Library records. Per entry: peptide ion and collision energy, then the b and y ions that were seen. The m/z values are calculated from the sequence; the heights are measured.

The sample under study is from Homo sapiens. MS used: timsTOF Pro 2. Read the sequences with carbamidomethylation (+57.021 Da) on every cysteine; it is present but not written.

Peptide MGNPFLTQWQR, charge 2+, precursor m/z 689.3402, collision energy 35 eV
[303.112,54.5](b3+) [303.178,100.0](y2+) [400.165,25.4](b4+) [489.257,96.8](y3+) [547.233,74.6](b5+)
[617.315,63.5](y4+) [660.317,39.7](b6+) [718.363,85.2](y5+) [761.365,48.1](b7+) [831.447,35.4](y6+)
[978.516,24.9](y7+) [1075.568,63.5](y8+) [1189.611,18.5](y9+) [1246.633,59.3](y10+)

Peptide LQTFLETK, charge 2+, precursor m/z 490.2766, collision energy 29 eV
[242.150,39.4](b2+) [343.198,46.8](b3+) [490.266,48.9](b4+) [490.287,100.0](y4+) [637.356,34.7](y5+)
[732.393,37.9](b6+) [738.403,33.0](y6+) [833.440,36.2](b7+) [866.462,33.3](y7+)

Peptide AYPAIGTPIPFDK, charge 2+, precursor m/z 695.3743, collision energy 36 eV
[332.160,59.1](b3+) [506.261,100.0](y4+) [516.282,42.6](b5+) [573.303,35.1](b6+) [619.345,9.9](y5+)
[674.351,44.6](b7+) [716.398,55.8](y6+) [771.404,33.1](b8+) [817.445,53.3](y7+) [874.467,48.3](y8+)
[987.551,6.2](y9+) [1058.588,4.5](y10+) [1155.641,26.0](y11+)

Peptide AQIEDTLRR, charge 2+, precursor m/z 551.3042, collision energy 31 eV
[442.230,62.2](b4+) [444.304,80.8](y3+) [545.352,100.0](y4+) [557.257,91.7](b5+) [660.379,69.2](y5+)
[771.388,53.9](b7+) [789.421,73.1](y6+) [927.489,96.1](b8+)

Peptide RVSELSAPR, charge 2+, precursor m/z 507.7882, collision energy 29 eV
[543.325,70.3](y5+) [585.336,71.1](b5+) [672.367,73.4](y6+) [743.405,64.1](b7+) [759.400,82.8](y7+)
[858.468,100.0](y8+)

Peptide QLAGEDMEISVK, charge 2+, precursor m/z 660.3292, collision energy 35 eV
[313.187,95.0](b3+) [333.213,53.6](y3+) [446.297,72.9](y4+) [499.251,100.0](b5+) [575.340,45.0](y5+)
[706.380,90.7](y6+) [821.407,63.6](y7+) [874.361,46.4](b8+) [950.450,42.1](y8+) [1007.471,71.4](y9+)
[1078.509,60.0](y10+) [1191.593,90.0](y11+)

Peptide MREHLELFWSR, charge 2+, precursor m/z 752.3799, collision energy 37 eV
[288.149,57.9](b2+) [595.299,27.0](y4+) [667.334,62.5](b5+) [708.383,44.1](y5+) [796.377,100.0](b6+)
[837.425,57.9](y6+) [909.461,69.1](b7+) [950.509,38.8](y7+) [1216.611,53.3](y9+)